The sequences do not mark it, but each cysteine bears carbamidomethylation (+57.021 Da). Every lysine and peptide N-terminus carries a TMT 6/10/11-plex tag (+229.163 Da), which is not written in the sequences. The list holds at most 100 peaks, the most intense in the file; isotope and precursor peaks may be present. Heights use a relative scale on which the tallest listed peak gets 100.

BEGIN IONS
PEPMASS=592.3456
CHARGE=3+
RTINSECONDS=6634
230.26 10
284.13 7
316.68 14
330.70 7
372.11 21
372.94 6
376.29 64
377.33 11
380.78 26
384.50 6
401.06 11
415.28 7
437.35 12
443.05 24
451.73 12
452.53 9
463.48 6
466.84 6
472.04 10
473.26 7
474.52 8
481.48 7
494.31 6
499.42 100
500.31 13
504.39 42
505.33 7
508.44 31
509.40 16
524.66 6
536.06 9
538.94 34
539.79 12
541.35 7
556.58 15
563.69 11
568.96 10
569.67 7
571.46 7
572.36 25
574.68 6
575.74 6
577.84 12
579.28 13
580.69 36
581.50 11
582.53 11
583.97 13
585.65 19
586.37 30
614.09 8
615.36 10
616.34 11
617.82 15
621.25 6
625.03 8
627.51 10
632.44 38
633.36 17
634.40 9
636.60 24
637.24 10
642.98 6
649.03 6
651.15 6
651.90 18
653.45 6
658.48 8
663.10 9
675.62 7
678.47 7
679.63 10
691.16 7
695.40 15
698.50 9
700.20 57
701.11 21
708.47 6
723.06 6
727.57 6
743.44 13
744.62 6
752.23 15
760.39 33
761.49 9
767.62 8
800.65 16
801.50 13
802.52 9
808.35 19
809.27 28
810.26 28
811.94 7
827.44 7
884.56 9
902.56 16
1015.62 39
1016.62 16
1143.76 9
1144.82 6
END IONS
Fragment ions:
| m/z | ion |
|---|---|
| 499.42 | b7-H2O++ |
| 376.29 | y1 |
| 700.20 | b10++ |
| 504.39 | y2 |
| 1015.62 | b7 |
| 632.44 | y3 |
| 580.69 | y7++ |
| 760.39 | y4 |
| 508.44 | b7++ |
| 380.78 | y4++ |
| 633.36 | y3 isotope |
| 902.56 | b6 |
| 1016.62 | b7 isotope |
| 743.44 | y4-NH3 |
| 451.73 | b6++ |
| 437.35 | y5++ |
| 377.33 | y1 isotope |
| 627.51 | b9-H2O++ |
| 615.36 | b4 |
| 884.56 | b6-H2O |
| 761.49 | y4 isotope |
| 1143.76 | b8 |
| 505.33 | y2 isotope |
| 744.62 | y4-NH3 isotope |
| 1144.82 | b8 isotope |
Putative peptide: SLGQWTIQQQK - 99%
Mass error: +0.4 ppm
Matched intensity: 42%
Bond coverage: 6 of 10
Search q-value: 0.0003
Species: Homo sapiens
Measured neutral mass: 1774.015 Da

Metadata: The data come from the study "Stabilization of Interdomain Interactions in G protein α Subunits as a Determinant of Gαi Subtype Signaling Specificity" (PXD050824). In terms of species, the sample is from Homo sapiens. The protein sample was treated with trypsin for digestion. Instrument and fragmentation method: Orbitrap Fusion, CID. Fragment tolerance: 0.5 m/z.